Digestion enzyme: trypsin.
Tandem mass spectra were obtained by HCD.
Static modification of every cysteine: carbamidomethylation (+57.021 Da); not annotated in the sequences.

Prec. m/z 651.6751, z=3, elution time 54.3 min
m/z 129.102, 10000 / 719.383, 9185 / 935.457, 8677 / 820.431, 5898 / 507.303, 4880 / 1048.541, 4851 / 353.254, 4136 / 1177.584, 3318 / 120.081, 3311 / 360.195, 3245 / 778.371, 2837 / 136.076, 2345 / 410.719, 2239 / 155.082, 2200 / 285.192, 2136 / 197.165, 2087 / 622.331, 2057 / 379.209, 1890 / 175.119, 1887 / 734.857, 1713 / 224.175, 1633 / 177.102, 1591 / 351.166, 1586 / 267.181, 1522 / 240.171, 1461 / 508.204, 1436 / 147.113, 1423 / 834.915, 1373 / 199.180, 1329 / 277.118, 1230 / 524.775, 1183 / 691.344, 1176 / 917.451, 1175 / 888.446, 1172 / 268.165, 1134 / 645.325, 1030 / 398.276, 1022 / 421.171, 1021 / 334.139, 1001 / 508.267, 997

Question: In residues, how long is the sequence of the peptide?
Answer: It contains 17 residues.

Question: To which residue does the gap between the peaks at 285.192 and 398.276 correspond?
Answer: The residue matching the gap of 113.084 is leucine or isoleucine (L/I), residue mass 113.084.

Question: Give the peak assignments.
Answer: 175.119: y1+, 379.209: y3+, 507.303: y4+, 622.331: y5+, 719.383: y6+, 360.195: y6++, 820.431: y7+, 410.719: y7++, 935.457: y8+, 1048.541: y9+, 524.775: y9++, 1177.584: y10+, 691.344: y12++, 734.857: y13++, 778.371: y14++, 834.915: y15++, 285.192: b2+, 398.276: b3+, 917.451: y8-H2O+, 267.181: b2-H2O+, 268.165: b2-NH3+, 888.446: b8-NH3+, 277.118: int. FE, 334.139: int. GFE, 421.171: int. SGFE, 120.081: imm. F

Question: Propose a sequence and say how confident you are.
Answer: [Carbamyl]-KLLSSGFEIDTPDKFGR
Match confidence: 0.99

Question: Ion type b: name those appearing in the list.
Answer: b2 and b3.